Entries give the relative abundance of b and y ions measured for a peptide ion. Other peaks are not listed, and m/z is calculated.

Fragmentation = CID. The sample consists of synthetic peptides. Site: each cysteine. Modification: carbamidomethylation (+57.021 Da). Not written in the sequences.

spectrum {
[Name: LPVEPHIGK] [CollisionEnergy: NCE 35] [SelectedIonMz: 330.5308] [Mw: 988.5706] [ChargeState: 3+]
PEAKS
[147.113,30] <y1>
[211.144,40] <b2>
[276.169,340] <y5^2>
[317.218,90] <y3>
[390.224,180] <y7^2>
[393.729,10] <b7^2>
[422.240,110] <b8^2>
[439.255,999] <b4>
[551.330,70] <y5>
[680.373,20] <y6>
}

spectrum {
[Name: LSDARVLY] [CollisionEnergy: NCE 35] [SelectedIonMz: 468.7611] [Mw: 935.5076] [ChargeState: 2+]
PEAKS
[182.081,490] <y1>
[201.123,160] <b2>
[295.165,90] <y2>
[316.150,20] <b3>
[321.682,20] <b6^2>
[378.224,370] <b7^2>
[387.187,30] <b4>
[394.234,50] <y3>
[412.219,70] <y7^2>
[543.289,50] <b5>
[550.335,60] <y4>
[621.372,80] <y5>
[642.357,150] <b6>
[736.399,470] <y6>
[755.441,999] <b7>
[823.431,130] <y7>
}

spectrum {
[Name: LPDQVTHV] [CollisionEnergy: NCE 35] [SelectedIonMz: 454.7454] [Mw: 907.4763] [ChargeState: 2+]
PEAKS
[211.144,40] <b2>
[255.145,40] <y2>
[326.171,160] <b3>
[349.677,30] <y6^2>
[356.193,60] <y3>
[396.206,150] <b7^2>
[398.203,999] <y7^2>
[553.298,20] <b5>
[583.320,50] <y5>
[654.346,20] <b6>
[698.347,190] <y6>
[791.405,30] <b7>
[795.400,100] <y7>
}

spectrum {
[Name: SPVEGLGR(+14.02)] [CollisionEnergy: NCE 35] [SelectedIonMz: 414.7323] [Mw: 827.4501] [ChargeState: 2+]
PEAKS
[185.092,230] <b2>
[189.135,70] <y1>
[246.156,170] <y2>
[284.160,350] <b3>
[322.690,340] <y6^2>
[359.240,100] <y3>
[371.216,719] <y7^2>
[470.225,40] <b5>
[545.304,999] <y5>
[583.309,70] <b6>
[644.373,579] <y6>
}

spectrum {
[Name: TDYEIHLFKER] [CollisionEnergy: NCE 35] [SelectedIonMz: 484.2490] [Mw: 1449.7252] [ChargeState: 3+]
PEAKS
[217.082,122] <b2>
[346.708,40] <y5^2>
[380.145,27] <b3>
[415.238,67] <y6^2>
[432.257,54] <y3>
[436.711,27] <b7^2>
[471.780,162] <y7^2>
[509.188,13] <b4>
[536.301,149] <y8^2>
[579.325,40] <y4>
[617.833,999] <y9^2>
[638.814,27] <b10^2>
[675.346,162] <y10^2>
[692.409,27] <y5>
[759.331,13] <b6>
}